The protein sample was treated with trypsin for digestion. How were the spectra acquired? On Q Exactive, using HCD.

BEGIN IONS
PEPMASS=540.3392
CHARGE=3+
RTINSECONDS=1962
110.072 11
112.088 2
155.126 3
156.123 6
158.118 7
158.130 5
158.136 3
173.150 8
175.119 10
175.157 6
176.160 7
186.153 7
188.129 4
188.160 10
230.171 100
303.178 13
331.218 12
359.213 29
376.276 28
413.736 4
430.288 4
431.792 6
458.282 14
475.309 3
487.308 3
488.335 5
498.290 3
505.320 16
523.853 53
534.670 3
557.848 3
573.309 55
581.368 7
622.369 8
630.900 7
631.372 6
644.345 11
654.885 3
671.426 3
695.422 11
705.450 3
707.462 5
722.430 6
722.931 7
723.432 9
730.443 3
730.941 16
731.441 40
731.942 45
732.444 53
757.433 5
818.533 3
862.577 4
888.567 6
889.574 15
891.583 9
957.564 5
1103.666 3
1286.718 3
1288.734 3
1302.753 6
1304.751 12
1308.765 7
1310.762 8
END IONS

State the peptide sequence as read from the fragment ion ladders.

A precursor at m/z 540.3392 with charge 3+ means a neutral mass of 1617.996 Da.

y ions: C-terminus first, starting mass water plus a proton (19.018):
y1 376.276: +357.258 = K(+229.16)
y2 505.320: +129.044 = E
y3 862.577: +357.257 = K(+229.16)
Step from the final y ion to the whole peptide (MH+): 756.43 = an open gap

Start at 1.007 (a proton) and follow the b series from the N-terminus:
b1 359.213: +358.206 = E with the terminal +229.16
b2 458.282: +99.069 = V
b3 573.309: +115.027 = D
b4 644.345: +71.036 = A
b5 757.433: +113.088 = L/I
The last b ion falls 843.56 short of MH+ minus water, which corresponds to an open gap

The sequence assigned to this spectrum is (tmt)-EVDALK(tmt)EK(tmt), and its computed mass is 1617.991 Da. The ladders do not distinguish L from I.

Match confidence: 0.99
Assignments: 376.28: y1 | 505.32: y2 | 862.58: y3 | 431.79: y3(2+) | 488.34: y4(2+) | 523.85: y5(2+) | 581.37: y6(2+) | 630.90: y7(2+) | 359.21: b1 | 458.28: b2 | 573.31: b3 | 644.35: b4 | 757.43: b5 | 557.85: b6(2+) | 622.37: b7(2+) | 487.31: y2-H2O | 331.22: a1 | 430.29: a2 | 671.43: internal ALK(tmt)E | 230.17: intact tag